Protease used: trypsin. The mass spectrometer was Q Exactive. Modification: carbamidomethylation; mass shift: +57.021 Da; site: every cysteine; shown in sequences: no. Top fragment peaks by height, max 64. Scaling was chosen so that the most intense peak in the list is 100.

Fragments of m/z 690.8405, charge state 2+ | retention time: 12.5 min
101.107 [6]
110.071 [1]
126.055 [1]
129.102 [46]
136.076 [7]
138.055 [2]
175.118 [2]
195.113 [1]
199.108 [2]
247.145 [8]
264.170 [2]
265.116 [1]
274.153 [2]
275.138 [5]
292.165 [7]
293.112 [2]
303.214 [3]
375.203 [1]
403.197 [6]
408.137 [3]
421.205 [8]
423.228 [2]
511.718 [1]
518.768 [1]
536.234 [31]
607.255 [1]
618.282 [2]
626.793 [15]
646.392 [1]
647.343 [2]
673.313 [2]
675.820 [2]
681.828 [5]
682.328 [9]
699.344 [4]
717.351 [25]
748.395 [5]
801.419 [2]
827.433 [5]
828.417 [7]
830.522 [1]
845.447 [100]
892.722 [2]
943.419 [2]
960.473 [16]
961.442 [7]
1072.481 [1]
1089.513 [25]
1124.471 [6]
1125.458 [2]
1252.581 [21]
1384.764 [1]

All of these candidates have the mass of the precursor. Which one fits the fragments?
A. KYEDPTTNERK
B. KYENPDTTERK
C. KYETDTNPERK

KYEDPTTNERK, candidate A.

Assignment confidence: 0.99
Assigned peaks: a1 101.11, y1-H2O 129.10, immonium Y 136.08, internal-PT 199.11, a2 264.17, internal-YE-CO 265.12, b2-H2O 274.15, b2-NH3 275.14, b2 292.17, internal-YE 293.11, y2 303.21, b3-H2O 403.20, internal-YED 408.14, b3 421.21, y7 2+ 423.23, b4 536.23, y10-NH3 2+ 618.28, y10 2+ 626.79, y5 647.34, p-NH3 2+ 682.33, internal-PTTNER 699.34, y6 748.40, y7-H2O 827.43, y7-NH3 828.42, y7 845.45, y8 960.47, y9-NH3 1072.48, y9 1089.51, y10 1252.58